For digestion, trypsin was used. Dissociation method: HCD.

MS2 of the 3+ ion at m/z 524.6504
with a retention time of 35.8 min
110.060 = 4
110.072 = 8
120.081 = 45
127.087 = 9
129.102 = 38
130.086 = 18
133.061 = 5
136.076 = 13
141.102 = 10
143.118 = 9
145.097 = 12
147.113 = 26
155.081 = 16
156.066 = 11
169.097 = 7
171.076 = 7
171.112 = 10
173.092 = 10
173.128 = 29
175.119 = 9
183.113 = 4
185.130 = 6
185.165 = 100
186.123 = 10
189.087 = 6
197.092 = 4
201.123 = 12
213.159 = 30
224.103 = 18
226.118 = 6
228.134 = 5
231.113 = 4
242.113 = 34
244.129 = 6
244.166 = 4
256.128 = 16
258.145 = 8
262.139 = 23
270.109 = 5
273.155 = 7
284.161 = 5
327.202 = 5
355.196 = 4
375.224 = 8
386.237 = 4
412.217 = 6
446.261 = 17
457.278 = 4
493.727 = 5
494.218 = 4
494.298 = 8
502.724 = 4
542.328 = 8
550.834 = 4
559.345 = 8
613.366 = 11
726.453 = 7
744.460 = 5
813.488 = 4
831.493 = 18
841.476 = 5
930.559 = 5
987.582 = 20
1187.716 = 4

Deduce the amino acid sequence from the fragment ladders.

Precursor record: m/z 524.6504 | charge 3+ | neutral mass 1570.929 Da.

y ions read from the C-terminal end; the starting point is water plus a proton (19.018):
y1 147.113: +128.095 = K
y2 262.139: +115.026 = D
y3 375.224: +113.085 = L/I
y4 446.261: +71.037 = A
y5 559.345: +113.084 = L/I
y6 744.460: +185.115 = K(+57.02)
y7 831.493: +87.033 = S
y8 930.559: +99.066 = V
y9 987.582: +57.023 = G
From the end of the y ladder to the whole peptide (MH+): 584.35 = an open gap

Sequence with mass gaps: <584.35>GVSK(cam)LALDK. L = Leu or Ile.

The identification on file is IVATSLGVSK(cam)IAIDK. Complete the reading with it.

- IVATSL: calculated 584.353, observed 584.35
The whole peptide comes to 1570.929 Da, against 1570.929 measured.

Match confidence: 90%
Identified fragments: 185.165 (a2); 129.102 (y1-H2O); 213.159 (b2); 173.128 (int. SL-CO); 147.113 (y1); 262.139 (y2); 987.582 (y9); 130.086 (y1-NH3); 831.493 (y7); 446.261 (y4); 155.081 (int. AT-H2O); 201.123 (int. SL); 145.097 (int. AT-CO); 171.112 (int. VA); 173.092 (int. AT); 143.118 (int. VA-CO); 559.345 (y5); 494.298 (y9++); 258.145 (int. SLG); 375.224 (y3); 726.453 (y6-H2O); 273.155 (int. SK(cam)); 171.076 (int. TS-H2O); 185.130 (int. IA); 189.087 (int. TS); 244.129 (y2-H2O); 930.559 (y8); 744.460 (y6); 457.278 (int. SK(cam)IA); 550.834 (y10++); 386.237 (int. SK(cam)I); 183.113 (int. SL-H2O); 813.488 (y7-H2O)